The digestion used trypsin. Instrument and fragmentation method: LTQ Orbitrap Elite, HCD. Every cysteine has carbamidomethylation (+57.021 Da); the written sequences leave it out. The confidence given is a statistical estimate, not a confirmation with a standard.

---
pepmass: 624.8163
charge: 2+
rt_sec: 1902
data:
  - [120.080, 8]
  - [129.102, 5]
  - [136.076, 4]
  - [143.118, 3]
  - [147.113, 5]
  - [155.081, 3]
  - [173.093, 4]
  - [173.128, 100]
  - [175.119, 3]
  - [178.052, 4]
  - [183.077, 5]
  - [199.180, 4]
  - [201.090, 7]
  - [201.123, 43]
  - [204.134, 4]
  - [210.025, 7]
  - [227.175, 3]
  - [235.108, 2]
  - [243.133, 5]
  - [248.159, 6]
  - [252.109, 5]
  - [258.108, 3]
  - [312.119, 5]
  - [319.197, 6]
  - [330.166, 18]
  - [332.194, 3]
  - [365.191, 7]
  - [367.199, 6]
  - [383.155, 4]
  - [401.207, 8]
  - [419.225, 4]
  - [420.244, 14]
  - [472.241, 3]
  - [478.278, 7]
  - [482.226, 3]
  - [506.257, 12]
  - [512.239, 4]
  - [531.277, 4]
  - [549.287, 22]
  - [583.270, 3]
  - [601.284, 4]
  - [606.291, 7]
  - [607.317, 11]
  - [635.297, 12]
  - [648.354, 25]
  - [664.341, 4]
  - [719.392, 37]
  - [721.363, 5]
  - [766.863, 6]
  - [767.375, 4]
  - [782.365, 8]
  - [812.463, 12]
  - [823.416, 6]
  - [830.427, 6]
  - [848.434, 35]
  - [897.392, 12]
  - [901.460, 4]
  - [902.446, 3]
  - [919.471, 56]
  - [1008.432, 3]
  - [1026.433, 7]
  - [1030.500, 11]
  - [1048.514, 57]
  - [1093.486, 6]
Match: SLEAEAVETATK (99%)
Monoisotopic mass: 1247.6245 Da | Error: -5.2 ppm | Intensity explained: 68% | Cleavages seen: 10 of 11 | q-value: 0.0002
Fragment ions: 147.113: y1; 248.159: y2; 319.197: y3; 420.244: y4; 549.287: y5; 648.354: y6; 719.392: y7; 848.434: y8; 919.471: y9; 1048.514: y10; 201.123: b2; 330.166: b3; 601.284: b6; 129.102: y1-H2O; 531.277: y5-H2O; 830.427: y8-H2O; 901.460: y9-H2O; 902.446: y9-NH3; 1030.500: y10-H2O; 512.239: b5-H2O; 583.270: b6-H2O; 173.128: a2; 155.081: internal TA-H2O; 173.093: internal TA; 243.133: internal LE